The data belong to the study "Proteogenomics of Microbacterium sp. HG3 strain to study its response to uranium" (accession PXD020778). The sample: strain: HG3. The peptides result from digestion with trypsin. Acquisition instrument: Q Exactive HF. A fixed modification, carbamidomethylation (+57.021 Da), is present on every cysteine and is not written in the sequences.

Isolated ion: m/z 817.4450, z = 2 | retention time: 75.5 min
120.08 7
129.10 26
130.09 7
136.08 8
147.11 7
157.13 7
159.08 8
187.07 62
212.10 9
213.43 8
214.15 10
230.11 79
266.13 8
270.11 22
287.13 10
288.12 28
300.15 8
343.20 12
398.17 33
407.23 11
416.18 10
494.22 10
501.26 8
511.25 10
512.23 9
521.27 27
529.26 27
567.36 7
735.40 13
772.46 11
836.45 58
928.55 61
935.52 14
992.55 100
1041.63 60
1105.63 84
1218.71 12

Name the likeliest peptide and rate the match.
GETQILGVTTLNM[Oxidation]LK
Confidence in the match: 0.99

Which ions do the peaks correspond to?
129.10  y1-H2O+
130.09  y1-NH3+
147.11  y1+
159.08  a2+
187.07  b2+
212.10  int(TQ-H2O)
230.11  int(TQ)
270.11  b3-H2O+
288.12  b3+
343.20  int(TQI)
398.17  b4-H2O+
407.23  y3+
416.18  b4+
501.26  a5+
511.25  b5-H2O+
512.23  b5-NH3+
521.27  y4+
529.26  b5+
735.40  y6+
772.46  y7-CH4SO+
836.45  y7+
935.52  y8+
992.55  y9+
1041.63  y10-CH4SO+
1105.63  y10+
1218.71  y11+

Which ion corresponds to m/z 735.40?
m/z 735.40 corresponds to y6+, i.e. the last 6 residues (TLNMLK), charge 1+.

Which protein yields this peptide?
Polyribonucleotide nucleotidyltransferase (pnp, A0A147F1T9, Microbacterium testaceum), residues 383 to 397 (not unique: other genes encoding it, 1).

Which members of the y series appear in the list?
y1, y3, y4, y6, y7, y8, y9, y10 and y11.

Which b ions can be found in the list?
b2, b3, b4 and b5.